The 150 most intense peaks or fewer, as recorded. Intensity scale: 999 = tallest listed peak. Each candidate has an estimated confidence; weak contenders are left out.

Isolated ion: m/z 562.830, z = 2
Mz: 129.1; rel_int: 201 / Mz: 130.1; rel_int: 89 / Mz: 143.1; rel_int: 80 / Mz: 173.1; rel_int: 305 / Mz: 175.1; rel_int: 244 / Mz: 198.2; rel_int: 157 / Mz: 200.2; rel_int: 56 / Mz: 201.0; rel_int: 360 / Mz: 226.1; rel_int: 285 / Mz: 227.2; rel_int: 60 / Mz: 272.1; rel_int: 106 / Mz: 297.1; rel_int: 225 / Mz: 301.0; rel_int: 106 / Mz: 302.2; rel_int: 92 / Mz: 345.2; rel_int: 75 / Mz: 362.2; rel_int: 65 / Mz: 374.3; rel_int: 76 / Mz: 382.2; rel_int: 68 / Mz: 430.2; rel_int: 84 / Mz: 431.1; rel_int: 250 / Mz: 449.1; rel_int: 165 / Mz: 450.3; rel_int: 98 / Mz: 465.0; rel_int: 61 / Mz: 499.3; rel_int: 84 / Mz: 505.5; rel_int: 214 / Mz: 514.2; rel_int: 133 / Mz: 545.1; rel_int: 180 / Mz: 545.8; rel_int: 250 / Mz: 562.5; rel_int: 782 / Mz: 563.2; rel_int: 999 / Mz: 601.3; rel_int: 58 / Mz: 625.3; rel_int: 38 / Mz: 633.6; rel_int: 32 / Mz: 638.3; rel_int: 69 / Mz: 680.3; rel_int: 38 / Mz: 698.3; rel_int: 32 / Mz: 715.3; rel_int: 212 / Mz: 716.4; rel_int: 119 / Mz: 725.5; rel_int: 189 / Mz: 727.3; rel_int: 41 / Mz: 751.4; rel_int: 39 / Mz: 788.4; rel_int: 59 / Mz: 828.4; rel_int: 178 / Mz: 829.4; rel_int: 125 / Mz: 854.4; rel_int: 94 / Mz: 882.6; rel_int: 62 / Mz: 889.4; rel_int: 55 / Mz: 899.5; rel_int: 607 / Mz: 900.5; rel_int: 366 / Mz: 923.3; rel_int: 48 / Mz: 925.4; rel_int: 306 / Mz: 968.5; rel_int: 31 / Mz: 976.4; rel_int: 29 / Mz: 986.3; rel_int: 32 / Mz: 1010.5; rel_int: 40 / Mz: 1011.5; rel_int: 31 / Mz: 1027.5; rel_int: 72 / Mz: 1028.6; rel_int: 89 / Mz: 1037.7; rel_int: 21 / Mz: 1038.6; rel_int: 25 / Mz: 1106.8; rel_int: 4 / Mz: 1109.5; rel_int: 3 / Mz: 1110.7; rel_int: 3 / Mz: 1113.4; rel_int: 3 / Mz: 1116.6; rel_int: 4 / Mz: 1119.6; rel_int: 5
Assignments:
* 899.5 = y8
* 900.5 = y8 13C
* 226.1 = b2
* 175.1 = y1
* 297.1 = b3
* 715.3 = y6
* 828.4 = y7
* 198.2 = a2
* 716.4 = y6 13C
* 374.3 = y3
* 1027.5 = y9
* 638.3 = b6
* 382.2 = a4
* 601.3 = y5
* 1010.5 = y9-17
* 751.4 = b7
* 698.3 = y6-17
* 1011.5 = y9-17 13C
Interpretation: PQALNNIAKR
Est. probability: 99%
Mods: none
Share of listed intensity explained: 32%
Bonds covered: 8 of 9
Measured neutral mass: 1123.645 Da
Peptide ends: one end was not made by the enzyme
Residues the ladder does not order: A8-K9

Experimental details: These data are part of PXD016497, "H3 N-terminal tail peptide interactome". The sample was sourced from Xenopus laevis. Experimental condition: material: egg extract; extract: biotinylated H3.3 N-terminal tail peptide pull-down, streptavidin beads. Protease for the digest: trypsin. Spectra were acquired by HCD fragmentation; the instrument was Orbitrap Fusion. Fragments were measured at unit resolution, so match them within 0.5 m/z.